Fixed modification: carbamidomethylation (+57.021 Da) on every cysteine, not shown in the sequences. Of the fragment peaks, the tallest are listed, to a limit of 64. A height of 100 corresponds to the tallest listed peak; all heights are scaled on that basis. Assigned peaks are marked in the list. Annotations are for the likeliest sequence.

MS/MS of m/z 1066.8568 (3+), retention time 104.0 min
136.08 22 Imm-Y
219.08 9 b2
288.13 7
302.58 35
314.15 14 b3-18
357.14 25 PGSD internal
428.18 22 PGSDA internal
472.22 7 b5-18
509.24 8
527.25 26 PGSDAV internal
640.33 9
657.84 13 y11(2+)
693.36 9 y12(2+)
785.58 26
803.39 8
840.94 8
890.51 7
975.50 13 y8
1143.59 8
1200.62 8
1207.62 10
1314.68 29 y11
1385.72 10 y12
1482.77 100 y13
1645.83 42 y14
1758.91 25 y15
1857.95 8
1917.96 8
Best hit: MSIASFYNPGSDAVIYPAPELLEKEAEEK
Match confidence: 90%
Modifications: none
Molecular formula: C144H220N32O48S
Monoisotopic mass: 3197.5478 Da
Precursor error: +0.2 ppm
Explained intensity: 71%
Cleavages seen: 7 of 28
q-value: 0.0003
Species: Cajanus cajan
Measured neutral mass: 3197.549 Da
Residues whose order the peaks leave open: M1-S2, I3-V14, P19-L21, L22-K29

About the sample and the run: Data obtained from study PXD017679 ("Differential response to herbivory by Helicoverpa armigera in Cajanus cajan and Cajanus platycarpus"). This sample is of Cajanus cajan origin. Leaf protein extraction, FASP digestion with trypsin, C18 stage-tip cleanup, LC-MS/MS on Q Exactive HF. Sample conditions: material: leaf. For digestion, trypsin was used. Instrument | Q Exactive HF.